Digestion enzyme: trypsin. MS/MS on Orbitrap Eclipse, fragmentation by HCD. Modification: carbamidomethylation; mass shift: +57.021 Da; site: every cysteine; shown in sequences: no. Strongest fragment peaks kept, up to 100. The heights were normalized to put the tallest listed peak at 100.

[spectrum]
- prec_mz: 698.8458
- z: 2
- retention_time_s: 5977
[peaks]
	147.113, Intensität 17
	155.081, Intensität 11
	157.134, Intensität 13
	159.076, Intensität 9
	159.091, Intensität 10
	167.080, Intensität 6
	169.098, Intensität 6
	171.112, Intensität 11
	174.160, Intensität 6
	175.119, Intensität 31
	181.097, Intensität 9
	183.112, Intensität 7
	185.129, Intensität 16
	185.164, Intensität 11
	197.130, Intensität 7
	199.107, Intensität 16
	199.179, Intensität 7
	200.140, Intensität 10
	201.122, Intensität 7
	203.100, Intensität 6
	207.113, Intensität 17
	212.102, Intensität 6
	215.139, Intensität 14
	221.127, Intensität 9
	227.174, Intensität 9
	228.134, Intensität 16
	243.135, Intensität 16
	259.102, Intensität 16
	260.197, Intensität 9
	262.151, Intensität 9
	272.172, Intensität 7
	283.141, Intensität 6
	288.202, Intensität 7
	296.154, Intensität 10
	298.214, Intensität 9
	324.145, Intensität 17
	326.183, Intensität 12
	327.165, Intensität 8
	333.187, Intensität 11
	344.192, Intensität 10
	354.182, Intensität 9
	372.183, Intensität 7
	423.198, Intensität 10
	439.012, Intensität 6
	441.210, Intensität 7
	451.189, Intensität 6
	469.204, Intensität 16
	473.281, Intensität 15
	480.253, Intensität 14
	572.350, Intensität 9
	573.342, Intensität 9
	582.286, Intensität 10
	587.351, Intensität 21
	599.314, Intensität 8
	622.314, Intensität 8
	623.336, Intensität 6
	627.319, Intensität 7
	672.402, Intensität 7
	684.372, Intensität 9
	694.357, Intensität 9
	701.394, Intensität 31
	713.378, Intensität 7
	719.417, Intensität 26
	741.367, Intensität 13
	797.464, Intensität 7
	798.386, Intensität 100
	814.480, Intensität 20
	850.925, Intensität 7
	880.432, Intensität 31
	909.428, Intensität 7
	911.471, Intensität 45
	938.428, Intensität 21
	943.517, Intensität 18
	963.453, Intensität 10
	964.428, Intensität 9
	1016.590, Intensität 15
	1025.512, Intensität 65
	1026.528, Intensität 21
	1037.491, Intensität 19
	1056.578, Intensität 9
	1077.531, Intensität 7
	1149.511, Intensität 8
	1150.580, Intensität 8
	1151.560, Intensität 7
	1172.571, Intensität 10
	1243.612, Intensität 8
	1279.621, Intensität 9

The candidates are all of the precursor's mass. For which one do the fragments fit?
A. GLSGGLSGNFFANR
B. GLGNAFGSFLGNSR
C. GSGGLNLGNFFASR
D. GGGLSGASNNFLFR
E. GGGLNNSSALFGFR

C, namely GSGGLNLGNFFASR. The b and y ions that match come to 5 for A, 4 for B, 12 for C, 3 for D and 1 for E.

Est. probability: 99%
Fragment assignments: y7 798.39; y9 1025.51; y8 911.47; y1 175.12; b4 259.10; b6-NH3 469.20; internal GGL 228.13; y4 480.25; y6 741.37; y3 333.19; b7-NH3 582.29; a5 344.19; y2 262.15; b7 599.31; y5 627.32; b5 372.18